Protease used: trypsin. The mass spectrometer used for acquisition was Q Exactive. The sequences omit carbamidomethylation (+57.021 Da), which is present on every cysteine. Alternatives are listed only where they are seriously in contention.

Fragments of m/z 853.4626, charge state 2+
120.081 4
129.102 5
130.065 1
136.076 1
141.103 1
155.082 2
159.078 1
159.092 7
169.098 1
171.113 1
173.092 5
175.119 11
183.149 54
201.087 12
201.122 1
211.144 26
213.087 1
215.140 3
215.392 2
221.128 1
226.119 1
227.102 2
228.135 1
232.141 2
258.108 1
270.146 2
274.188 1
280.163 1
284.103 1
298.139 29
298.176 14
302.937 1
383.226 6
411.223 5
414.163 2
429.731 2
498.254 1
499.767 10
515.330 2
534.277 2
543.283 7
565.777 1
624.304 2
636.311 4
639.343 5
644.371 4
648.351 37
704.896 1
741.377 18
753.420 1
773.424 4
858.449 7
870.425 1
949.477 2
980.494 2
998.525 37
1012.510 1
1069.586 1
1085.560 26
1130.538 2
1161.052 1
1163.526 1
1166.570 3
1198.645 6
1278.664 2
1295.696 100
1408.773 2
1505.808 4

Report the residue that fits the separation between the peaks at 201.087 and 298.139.
A difference of 97.052 is observed; it matches proline (P), residue mass 97.053.

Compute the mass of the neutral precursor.
The value is 1704.911 Da, the product of (m/z − 1.00728) and 2.

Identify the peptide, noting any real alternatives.
AEPIPLSPQEEQLVR
How sure: 99%

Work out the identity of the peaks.
173.092 [a(2)], 175.119 [y(1)], 183.149 [int PI-CO], 201.087 [b(2)], 201.122 [int LS], 211.144 [int PI], 226.119 [int PQ], 227.102 [int EP], 258.108 [int QE], 270.146 [a(3)], 274.188 [y(2)], 280.163 [int PLS-H2O], 298.139 [b(3)], 298.176 [int PLS], 411.223 [b(4)], 499.767 [y(8)²⁺], 515.330 [y(4)], 534.277 [y(9)-H2O²⁺], 543.283 [y(9)²⁺], 639.343 [y(11)-H2O²⁺], 644.371 [y(5)], 648.351 [y(11)²⁺], 704.896 [y(12)²⁺], 753.420 [y(13)²⁺], 998.525 [y(8)], 1085.560 [y(9)], 1198.645 [y(10)], 1278.664 [y(11)-NH3], 1295.696 [y(11)], 1408.773 [y(12)]

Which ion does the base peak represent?
The signal at m/z 1295.696 is annotated y(11): the last 11 residues (PLSPQEEQLVR), charge 1+.

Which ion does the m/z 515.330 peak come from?
At m/z 515.330: y(4), corresponding to the last 4 residues (QLVR), charge 1+.

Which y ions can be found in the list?
y1, y2, y4, y5, y8, y9, y10, y11, y12 and y13.